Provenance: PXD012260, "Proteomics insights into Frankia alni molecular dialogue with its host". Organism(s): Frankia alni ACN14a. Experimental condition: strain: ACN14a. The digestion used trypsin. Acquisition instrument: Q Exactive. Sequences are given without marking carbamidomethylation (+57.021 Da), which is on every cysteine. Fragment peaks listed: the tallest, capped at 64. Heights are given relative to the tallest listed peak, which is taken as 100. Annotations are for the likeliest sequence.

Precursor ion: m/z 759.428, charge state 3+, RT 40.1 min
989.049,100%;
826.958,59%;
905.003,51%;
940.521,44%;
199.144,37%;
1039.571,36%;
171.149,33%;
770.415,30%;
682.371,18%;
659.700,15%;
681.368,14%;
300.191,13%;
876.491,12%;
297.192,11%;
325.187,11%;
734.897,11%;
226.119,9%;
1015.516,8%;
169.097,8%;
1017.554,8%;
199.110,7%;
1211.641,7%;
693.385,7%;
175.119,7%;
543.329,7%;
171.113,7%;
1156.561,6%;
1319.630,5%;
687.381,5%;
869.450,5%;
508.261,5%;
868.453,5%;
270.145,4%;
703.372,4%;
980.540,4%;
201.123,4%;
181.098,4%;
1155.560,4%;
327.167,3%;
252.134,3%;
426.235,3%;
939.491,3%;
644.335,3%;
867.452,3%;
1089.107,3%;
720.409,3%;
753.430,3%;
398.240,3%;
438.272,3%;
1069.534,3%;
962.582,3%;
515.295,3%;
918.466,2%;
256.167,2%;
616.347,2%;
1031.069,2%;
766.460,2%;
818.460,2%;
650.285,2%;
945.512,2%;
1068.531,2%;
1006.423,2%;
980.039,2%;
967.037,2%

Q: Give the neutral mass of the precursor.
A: Neutral mass: 2275.262 Da; formula: (m/z − 1.00728) × 3.

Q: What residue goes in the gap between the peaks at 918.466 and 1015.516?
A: The interval measures 97.050 and matches proline (P), residue mass 97.053.

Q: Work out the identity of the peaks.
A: y1 +R 175.12; y5 515.30; y6 +T 616.35; y7 +S 703.37; y9 +SQ 918.47; y10 +P 1015.52; y10++ 508.26; y12 +PV 1211.64; y14++ +TR 734.90; y15++ +A 770.42; y16++ +L 826.96; y17++ +V 876.49; y18++ +G 905.00; y19++ +A 940.52; y20++ +P 989.05; y20+++ 659.70; y21++ +T 1039.57; y21+++ 693.39; y22++ +V 1089.11; b2 +VV 199.14; b3 +T 300.19; y20-H2O++ 980.04; y20-NH3++ 980.54; a2 171.15; prec-H2O+++ 753.43; internal PA 169.10; internal VT 201.12; internal PAG 226.12; internal TPA-H2O 252.13; internal TPA 270.15; internal PAGV 325.19; internal TPAG 327.17; internal PAGVL 438.27

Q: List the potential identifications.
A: VVTPAGVLATRPVPSQSTGPSVR
Confidence: 0.99